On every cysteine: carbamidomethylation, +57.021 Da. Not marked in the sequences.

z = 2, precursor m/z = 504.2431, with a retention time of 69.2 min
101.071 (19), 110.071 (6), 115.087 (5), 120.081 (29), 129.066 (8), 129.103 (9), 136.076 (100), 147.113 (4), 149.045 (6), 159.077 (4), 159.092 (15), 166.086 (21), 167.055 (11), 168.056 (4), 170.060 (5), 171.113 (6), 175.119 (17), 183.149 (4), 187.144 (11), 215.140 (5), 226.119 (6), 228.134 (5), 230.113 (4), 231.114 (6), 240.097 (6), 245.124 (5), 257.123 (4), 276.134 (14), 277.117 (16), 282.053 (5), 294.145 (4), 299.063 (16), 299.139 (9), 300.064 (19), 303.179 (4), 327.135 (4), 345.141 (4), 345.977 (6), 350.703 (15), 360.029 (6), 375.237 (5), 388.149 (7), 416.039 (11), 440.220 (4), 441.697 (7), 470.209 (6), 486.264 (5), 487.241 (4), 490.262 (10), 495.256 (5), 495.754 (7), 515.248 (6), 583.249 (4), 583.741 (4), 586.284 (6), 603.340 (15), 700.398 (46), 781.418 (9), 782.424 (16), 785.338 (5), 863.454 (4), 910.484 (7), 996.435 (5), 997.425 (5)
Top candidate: LGGETGAQQF - probable, 90%
Chemical formula: C43H66N12O16 | Calculated monoisotopic mass: 1006.4720 Da | Mass error: -0.3 ppm | Matched intensity: 20% | Bonds covered: 6 of 9 | From protein: Mitochondrial inner membrane protein OXA1 (OXA1, P39952) | Residues: 263-272 | Neutral mass: 1006.472 Da | Termini: one end was not made by the enzyme
Explained peaks:
101.071 19 imm(Q)
110.071 6 ?
115.087 5 ?
120.081 29 imm(F)
129.066 8 ?
129.103 9 ?
136.076 100 ?
147.113 4 ?
149.045 6 ?
159.077 4 ?
159.092 15 ?
166.086 21 y1
167.055 11 ?
168.056 4 ?
170.060 5 ?
171.113 6 b2
175.119 17 ?
183.149 4 ?
187.144 11 ?
215.140 5 ?
226.119 6 ?
228.134 5 b3
230.113 4 ?
231.114 6 ?
240.097 6 ?
245.124 5 ?
257.123 4 ?
276.134 14 y2-H2O
277.117 16 y2-NH3
282.053 5 ?
294.145 4 y2
299.063 16 ?
299.139 9 ?
300.064 19 ?
303.179 4 ?
327.135 4 ?
345.141 4 ?
345.977 6 ?
350.703 15 ?
360.029 6 ?
375.237 5 ?
388.149 7 ?
416.039 11 ?
440.220 4 ?
441.697 7 ?
470.209 6 ?
486.264 5 ?
487.241 4 ?
490.262 10 ?
495.256 5 ?
495.754 7 ?
515.248 6 b6
583.249 4 ?
583.741 4 ?
586.284 6 b7
603.340 15 ?
700.398 46 ?
781.418 9 ?
782.424 16 ?
785.338 5 ?
863.454 4 ?
910.484 7 ?
996.435 5 ?
997.425 5 ?

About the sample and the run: In terms of species, the sample is from Saccharomyces cerevisiae. Mitochondria solubilised in digitonin for blue-native PAGE slices, or in Laemmli buffer for SDS-PAGE sections; in-gel tryptic digestion; nano-LC C18 reversed phase; Orbitrap Exploris 480, positive mode, data-dependent HCD MS/MS, label-free. Digestion of the proteins employed trypsin. Measured on Orbitrap Exploris 480.